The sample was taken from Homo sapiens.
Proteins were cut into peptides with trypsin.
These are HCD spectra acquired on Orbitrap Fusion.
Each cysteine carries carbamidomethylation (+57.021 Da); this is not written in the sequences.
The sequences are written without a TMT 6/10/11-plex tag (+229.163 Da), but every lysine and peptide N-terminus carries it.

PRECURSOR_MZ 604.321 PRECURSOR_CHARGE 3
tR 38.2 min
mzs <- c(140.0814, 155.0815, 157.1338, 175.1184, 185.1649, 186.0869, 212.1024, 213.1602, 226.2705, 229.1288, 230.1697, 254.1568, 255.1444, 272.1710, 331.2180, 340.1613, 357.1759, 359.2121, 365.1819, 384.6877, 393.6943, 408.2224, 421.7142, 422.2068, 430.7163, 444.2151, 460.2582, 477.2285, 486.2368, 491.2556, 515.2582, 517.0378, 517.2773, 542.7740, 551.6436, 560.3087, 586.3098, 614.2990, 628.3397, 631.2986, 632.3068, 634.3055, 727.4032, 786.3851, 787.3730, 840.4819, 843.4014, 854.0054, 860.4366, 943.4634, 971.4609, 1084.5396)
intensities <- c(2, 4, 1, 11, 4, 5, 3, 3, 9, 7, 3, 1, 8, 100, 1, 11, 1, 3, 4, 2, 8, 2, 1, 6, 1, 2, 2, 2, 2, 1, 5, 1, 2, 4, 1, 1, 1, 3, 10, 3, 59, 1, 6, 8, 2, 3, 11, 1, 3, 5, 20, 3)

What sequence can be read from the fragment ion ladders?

A neutral mass of 1809.941 Da follows from the precursor at m/z 604.321 with charge 3+.

y ladder as read from the C-terminus, with water plus a proton (19.018) as the base:
y1 175.1184: +156.1006 = R
y2 272.1710: +97.0526 = P
y4 444.2151: +172.0441 = tentatively D + G, order unknown
y5 515.2582: +71.0431 = A
y6 628.3397: +113.0815 = L/I
y7 727.4032: +99.0635 = V
y8 840.4819: +113.0787 = L/I
Step from the last y ion to MH+: 970.47 = residues not identified by this step

Here is the b series, read from the N-terminus and starting from a proton (1.007):
b1 359.2121: +358.2048 = E with the terminal +229.16
b2 460.2582: +101.0461 = T
b3 517.2773: +57.0191 = G
b4 632.3068: +115.0295 = D
b6 786.3851: +154.0783 = tentatively G + P, order unknown
b7 843.4014: +57.0163 = G
b8 971.4609: +128.0595 = Q
b9 1084.5396: +113.0787 = L/I

Combined: ETGD[154.0783 Da]GQLVLA[172.0441 Da]PR. These steps give only the mass of each gap. L is written for L/I.

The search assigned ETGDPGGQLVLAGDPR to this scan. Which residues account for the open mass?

Gap 154.0783 -> PG (154.074)
Gap 172.0441 -> GD (172.048)
Peptide mass: 1809.942 Da (calculated).

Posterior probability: 0.99
Ions assigned: [(272.1710, "y2+"), (632.3068, "b4+"), (971.4609, "b8+"), (175.1184, "y1+"), (843.4014, "b7+"), (340.1613, "PGGQ internal"), (628.3397, "y6+"), (255.1444, "y2-NH3+"), (786.3851, "b6+"), (727.4032, "y7+"), (943.4634, "a8+"), (515.2582, "y5+"), (186.0869, "GQ internal"), (155.0815, "PG internal"), (185.1649, "LV-CO internal"), (359.2121, "b1+"), (1084.5396, "b9+"), (213.1602, "LV internal"), (230.1697, "intact tag"), (212.1024, "PGG internal"), (614.2990, "b4-H2O+"), (840.4819, "y8+"), (460.2582, "b2+"), (517.2773, "b3+"), (444.2151, "y4+"), (357.1759, "LAGD internal"), (331.2180, "a1+")]